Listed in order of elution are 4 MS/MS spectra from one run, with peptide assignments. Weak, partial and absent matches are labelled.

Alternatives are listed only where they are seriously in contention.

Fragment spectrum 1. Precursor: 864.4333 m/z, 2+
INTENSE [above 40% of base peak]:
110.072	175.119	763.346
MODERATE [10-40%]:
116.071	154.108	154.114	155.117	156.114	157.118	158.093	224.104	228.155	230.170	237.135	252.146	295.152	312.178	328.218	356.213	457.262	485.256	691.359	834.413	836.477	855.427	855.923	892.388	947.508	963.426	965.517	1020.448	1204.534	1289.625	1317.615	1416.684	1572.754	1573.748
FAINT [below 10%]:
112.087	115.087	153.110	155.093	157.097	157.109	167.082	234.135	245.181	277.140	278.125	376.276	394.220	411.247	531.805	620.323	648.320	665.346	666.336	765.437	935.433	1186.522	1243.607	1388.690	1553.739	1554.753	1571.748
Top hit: [TMT6plex]-QEYD[Dehydrated]ESGPSIVHR
ID confidence: about even, 55%
Alternative assignments: [TMT6plex]-QEYDES[Dehydrated]GPSIVHR [less likely, 15%]; [TMT6plex]-QE[Dehydrated]YDESGPSIVHR [less likely, 10%]; [TMT6plex]-QEYDE[Dehydrated]SGPSIVHR [less likely, 10%]
Assigned peaks for the first candidate: 175.119 y1, 110.072 H immonium, 1020.448 b7, 963.426 b6, 855.923 parent-NH3^2, 230.170 cleaved tag, 1416.684 b11, 158.093 y1-NH3, 295.152 y2-NH3, 855.427 parent-H2O^2, 1317.615 b10, 1289.625 a10, 1204.534 b9, 312.178 y2, 765.437 y7, 1388.690 a11, 1554.753 b12 isotope, 1553.739 b12, 935.433 a6, 1186.522 b9-H2O, 394.220 y3-NH3, 112.087 R-NH3 immonium, 411.247 y3, 157.109 y1-H2O

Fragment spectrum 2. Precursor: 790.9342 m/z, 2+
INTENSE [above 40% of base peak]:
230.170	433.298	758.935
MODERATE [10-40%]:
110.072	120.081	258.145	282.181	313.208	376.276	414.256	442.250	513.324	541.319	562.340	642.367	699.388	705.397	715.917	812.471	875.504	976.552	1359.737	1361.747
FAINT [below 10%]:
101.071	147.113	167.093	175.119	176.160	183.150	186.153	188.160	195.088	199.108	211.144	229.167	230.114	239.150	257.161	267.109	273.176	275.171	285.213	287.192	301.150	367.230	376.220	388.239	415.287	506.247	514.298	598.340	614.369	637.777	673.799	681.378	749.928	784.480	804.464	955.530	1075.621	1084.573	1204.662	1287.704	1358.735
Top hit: [TMT6plex]-M[Oxidation]EVTGLE[Methyl]EGK[TMT6plex]
ID confidence: highly likely, 90%
Assigned peaks: 230.170 cleaved tag, 758.935 parent-CH4SO^2, 433.298 y2, 442.250 b2-CH4SO, 976.552 y7, 875.504 y6, 541.319 b3-CH4SO, 376.276 y1, 562.340 y3, 705.397 y4, 699.388 b5-CH4SO, 812.471 b6-CH4SO, 642.367 b4-CH4SO, 1084.573 b8-CH4SO, 506.247 b2, 955.530 b7-CH4SO, 1075.621 y8, 415.287 y2-H2O, 1204.662 y9

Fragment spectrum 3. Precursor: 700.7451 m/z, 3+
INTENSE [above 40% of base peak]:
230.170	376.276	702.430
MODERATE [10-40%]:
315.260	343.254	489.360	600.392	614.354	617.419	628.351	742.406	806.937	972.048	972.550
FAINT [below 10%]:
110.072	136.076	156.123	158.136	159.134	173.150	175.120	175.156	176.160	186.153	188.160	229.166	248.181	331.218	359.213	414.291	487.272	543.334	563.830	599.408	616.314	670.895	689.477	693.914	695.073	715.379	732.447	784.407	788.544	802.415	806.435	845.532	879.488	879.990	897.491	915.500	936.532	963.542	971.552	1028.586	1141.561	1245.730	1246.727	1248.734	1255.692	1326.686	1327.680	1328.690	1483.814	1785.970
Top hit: [TMT6plex]-IAEK[TMT6plex]D[Dehydrated]EEIDQLK[TMT6plex]
ID confidence: more likely than not, 75%
Alternative assignments: [TMT6plex]-IAEK[TMT6plex]DE[Dehydrated]EIDQLK[TMT6plex] [less likely, 15%]
Assigned peaks for the first candidate: 230.170 cleaved tag, 376.276 y1, 742.406 b9^2, 617.419 y3, 489.360 y2, 628.351 b7^2, 343.254 b1, 315.260 a1, 806.937 b10^2 isotope, 600.392 y3-NH3, 732.447 y4, 879.990 y11^2 isotope, 414.291 b2, 543.334 b3, 879.488 y11^2, 806.435 b10^2, 845.532 y5, 563.830 b6^2, 599.408 y3-H2O, 695.073 parent-NH3^3, 1483.814 b9, 1255.692 b7

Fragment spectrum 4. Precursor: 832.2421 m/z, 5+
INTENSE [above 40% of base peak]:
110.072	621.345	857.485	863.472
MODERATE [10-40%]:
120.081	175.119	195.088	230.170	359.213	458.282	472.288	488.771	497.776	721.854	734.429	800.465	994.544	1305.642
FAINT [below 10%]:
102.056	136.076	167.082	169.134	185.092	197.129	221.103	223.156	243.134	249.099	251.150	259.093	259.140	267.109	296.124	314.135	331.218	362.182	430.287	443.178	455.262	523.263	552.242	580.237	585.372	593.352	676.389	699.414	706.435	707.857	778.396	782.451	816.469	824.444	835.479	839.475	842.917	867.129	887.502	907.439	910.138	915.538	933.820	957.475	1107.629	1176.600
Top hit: [TMT6plex]-EVYLEPSEEHIEEVSLK[TMT6plex]EEAFTIHGTNLPVTR as its M+3 isotope
ID confidence: almost certain, 99%
Assigned peaks: 110.072 H immonium, 857.485 y8, 863.472 b5, 621.345 b3, 734.429 b4, 472.288 y4, 994.544 y9, 458.282 b2, 230.170 cleaved tag, 721.854 b10^2, 497.776 y9^2, 359.213 b1, 800.465 y7, 175.119 y1, 195.088 internal HG, 1305.642 b9, 120.081 F immonium, 488.771 y9-H2O^2, 699.414 y6, 907.439 b13^2, 102.056 E immonium, 251.150 internal HI, 223.156 internal HI-CO, 580.237 internal PSEEH, 455.262 y4-NH3, 267.109 internal EH, 136.076 Y immonium, 842.917 b12^2, 249.099 internal EH-H2O, 585.372 y5, 296.124 internal EPS-H2O, 839.475 y8-H2O, 443.178 internal EPSE, 778.396 b11^2, 167.082 internal PS-H2O, 835.479 a5, 910.138 b19^3, 259.140 y2-NH3, 259.093 internal EE, 933.820 b20^3, 430.287 a2, 1107.629 y10, 243.134 internal LE, 331.218 a1, 314.135 internal EPS, 1176.600 b8, 593.352 a3, 706.435 a4, 185.092 internal PS, 867.129 b18^3, 169.134 internal PV-CO, 782.451 y7-H2O, 197.129 internal PV

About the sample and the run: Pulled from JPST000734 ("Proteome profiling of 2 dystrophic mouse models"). Organism of origin: Mus musculus. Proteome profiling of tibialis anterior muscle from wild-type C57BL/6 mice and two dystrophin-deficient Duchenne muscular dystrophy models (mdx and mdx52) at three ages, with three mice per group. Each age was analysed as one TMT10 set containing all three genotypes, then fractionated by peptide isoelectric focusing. The sample: strain: C57BL/6 background; material: tibialis anterior muscle; health: mixed: healthy and Duchenne muscular dystrophy models; multiplexed genotypes: wild type, mdx, mdx52 (3 mice each); fraction: IEF fraction 47. Proteins were subjected to digestion with trypsin. Fragmentation was carried out by HCD, with Q Exactive as the instrument.